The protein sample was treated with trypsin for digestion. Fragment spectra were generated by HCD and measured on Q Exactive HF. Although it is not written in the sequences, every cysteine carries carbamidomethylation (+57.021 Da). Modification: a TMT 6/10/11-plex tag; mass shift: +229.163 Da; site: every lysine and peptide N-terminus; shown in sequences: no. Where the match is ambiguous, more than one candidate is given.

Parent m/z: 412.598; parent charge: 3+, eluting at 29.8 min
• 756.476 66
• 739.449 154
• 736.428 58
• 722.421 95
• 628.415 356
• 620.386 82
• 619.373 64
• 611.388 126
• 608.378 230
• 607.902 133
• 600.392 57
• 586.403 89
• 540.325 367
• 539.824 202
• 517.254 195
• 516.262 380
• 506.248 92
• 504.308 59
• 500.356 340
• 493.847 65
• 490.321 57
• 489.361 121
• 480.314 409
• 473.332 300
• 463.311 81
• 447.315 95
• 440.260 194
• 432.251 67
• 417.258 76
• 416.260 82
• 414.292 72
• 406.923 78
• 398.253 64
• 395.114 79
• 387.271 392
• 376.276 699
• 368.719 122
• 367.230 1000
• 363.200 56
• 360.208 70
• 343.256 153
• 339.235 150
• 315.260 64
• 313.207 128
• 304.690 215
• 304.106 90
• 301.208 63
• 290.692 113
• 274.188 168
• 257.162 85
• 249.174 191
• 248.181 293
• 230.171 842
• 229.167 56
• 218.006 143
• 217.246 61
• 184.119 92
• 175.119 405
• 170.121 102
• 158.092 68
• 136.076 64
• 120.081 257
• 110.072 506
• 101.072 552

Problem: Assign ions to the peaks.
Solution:
ion	m/z
b1	367.230
tag ion	230.171
immonium Q	101.072
immonium H	110.072
b2	480.314
y1	175.119
y3	387.271
y5	628.415
y4	500.356
b3	608.378
b3^2+	304.690
y2	274.188
y6-NH3	739.449
a1	339.235
y5-NH3	611.388
b4^2+	368.719
b1^2+	184.119
y2-NH3	257.162
b5-H2O^2+	416.260
precursor-NH3^3+	406.923
b4-NH3^2+	360.208
y1-NH3	158.092
y6	756.476
b4	736.428

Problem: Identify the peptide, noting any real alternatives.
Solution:
#1 HLQQLLVR [0.99]

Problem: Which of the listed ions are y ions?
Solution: y1, y2, y3, y4, y5 and y6.

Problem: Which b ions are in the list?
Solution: b1, b2, b3 and b4.

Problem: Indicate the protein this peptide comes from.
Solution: SZT2 subunit of KICSTOR complex (Szt2, D3ZUQ8), residues 1949 to 1956.

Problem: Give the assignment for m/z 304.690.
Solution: For m/z 304.690, the assignment is b3^2+: the first 3 residues (HLQ), charge 2+.